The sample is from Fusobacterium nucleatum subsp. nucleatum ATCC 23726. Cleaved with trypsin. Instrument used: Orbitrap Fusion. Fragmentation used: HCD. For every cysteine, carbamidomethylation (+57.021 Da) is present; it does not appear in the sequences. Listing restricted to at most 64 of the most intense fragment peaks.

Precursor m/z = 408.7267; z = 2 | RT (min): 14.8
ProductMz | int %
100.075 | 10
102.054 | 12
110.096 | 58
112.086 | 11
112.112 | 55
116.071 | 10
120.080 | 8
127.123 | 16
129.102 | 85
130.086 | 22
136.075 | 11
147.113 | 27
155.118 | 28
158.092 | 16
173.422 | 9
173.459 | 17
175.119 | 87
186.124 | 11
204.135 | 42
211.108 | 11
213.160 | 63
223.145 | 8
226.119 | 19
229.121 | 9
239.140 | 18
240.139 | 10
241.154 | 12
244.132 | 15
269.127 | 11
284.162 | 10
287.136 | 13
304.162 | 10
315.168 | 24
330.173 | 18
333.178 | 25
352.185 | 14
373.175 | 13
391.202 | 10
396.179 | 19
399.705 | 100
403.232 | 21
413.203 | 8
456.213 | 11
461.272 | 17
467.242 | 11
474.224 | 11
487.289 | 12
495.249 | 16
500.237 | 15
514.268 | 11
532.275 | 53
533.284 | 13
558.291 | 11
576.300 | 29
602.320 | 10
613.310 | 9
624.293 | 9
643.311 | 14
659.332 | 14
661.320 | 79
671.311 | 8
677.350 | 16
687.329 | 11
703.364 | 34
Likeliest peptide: (+26.02)-ITDKEGK 70%
Observed mass: 815.439 Da
Annotated peaks: 147.113 [y1]; 204.135 [y2]; 333.178 [y3]; 461.272 [y4]; 576.300 [y5]; 677.350 [y6]; 241.154 [b2]; 613.310 [b5]; 129.102 [y1-18]; 130.086 [y1-17]; 186.124 [y2-18]; 315.168 [y3-18]; 558.291 [y5-18]; 659.332 [y6-18]; 330.173 [y6-18(2+)]; 223.145 [b2-18]; 112.112 [a1]; 213.160 [a2]; 373.175 [DKE internal]; 102.054 [Imm-E]